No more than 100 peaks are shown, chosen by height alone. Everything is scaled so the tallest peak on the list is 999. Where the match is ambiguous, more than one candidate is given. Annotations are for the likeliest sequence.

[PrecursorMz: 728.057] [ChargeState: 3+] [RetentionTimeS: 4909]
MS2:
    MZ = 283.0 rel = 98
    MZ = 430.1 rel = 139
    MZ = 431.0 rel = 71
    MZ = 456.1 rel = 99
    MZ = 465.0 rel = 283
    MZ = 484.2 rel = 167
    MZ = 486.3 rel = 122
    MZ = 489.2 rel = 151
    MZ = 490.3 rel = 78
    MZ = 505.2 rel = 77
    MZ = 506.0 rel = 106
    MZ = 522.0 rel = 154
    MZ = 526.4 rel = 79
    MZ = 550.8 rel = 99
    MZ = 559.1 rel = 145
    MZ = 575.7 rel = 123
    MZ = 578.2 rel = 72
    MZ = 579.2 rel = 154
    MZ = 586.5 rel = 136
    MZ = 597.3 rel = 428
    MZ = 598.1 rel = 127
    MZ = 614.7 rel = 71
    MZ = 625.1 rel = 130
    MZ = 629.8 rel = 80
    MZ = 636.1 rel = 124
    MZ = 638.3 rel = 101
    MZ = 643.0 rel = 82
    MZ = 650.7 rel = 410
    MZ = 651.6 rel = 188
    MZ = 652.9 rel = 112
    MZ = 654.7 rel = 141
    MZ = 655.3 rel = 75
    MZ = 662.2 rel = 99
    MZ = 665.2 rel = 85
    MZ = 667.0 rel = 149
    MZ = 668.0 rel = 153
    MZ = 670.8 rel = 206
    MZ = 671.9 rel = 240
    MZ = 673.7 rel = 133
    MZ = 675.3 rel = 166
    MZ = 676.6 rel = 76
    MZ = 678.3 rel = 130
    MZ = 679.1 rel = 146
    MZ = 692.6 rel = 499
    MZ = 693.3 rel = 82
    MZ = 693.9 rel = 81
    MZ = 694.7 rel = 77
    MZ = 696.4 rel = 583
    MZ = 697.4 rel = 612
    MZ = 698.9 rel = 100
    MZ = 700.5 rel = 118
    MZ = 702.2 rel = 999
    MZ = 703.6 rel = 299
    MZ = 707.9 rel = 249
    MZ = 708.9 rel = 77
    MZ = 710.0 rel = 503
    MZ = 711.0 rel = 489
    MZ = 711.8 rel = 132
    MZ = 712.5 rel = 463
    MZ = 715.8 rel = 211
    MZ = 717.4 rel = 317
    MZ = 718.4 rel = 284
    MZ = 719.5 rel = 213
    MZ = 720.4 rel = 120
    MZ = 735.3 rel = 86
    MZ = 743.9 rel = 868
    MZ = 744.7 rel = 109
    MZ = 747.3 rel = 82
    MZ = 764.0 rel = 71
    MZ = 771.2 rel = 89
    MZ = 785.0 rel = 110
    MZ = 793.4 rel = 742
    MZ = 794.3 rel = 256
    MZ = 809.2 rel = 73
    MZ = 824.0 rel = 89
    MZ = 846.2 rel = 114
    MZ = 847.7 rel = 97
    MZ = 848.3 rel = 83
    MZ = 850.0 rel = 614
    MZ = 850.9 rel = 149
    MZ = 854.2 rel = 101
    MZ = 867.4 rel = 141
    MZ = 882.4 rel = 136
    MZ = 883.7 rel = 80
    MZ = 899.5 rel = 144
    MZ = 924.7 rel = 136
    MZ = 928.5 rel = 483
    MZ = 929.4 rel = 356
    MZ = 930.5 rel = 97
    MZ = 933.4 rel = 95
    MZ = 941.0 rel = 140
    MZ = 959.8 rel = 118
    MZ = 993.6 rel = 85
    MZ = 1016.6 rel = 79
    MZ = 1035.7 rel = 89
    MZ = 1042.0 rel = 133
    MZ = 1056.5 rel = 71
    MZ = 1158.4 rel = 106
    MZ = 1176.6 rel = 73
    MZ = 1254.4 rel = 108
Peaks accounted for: 489.2: y5, 928.5: y9, 1056.5: y10 +Q, 650.7: y12²⁺ +DE, 700.5: y13²⁺ +V, 743.9: y14²⁺ +S, 793.4: y15²⁺ +V, 850.0: y16²⁺ +I, 899.5: y17²⁺ +V, 484.2: b5, 597.3: b6 +I, 696.4: b7 +V, 882.4: b9 +SV, 676.6: b13²⁺, 847.7: b16²⁺ +QDV, 933.4: b18²⁺ +TA, 579.2: b6-H2O, 678.3: b7-H2O, 598.1: b6+i, 929.4: y9+i
Peptide candidates: {"SSPLVIVSVDEQPQDVTALGK": 0.99}
Modified residues: none
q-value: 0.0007
Measured neutral mass: 2181.149 Da
Residues whose order the peaks leave open: S1-L4, D10-E11, Q14-V16, T17-A18, L19-K21

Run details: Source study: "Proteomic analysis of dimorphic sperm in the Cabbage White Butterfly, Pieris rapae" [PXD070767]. The sample originates from Pieris rapae rapae. Conditions of this sample: health: wild-caught adult male. The digesting enzyme was trypsin. Instrument: Orbitrap Fusion Lumos, CID. The fragment scans are low resolution (about ±0.5 m/z).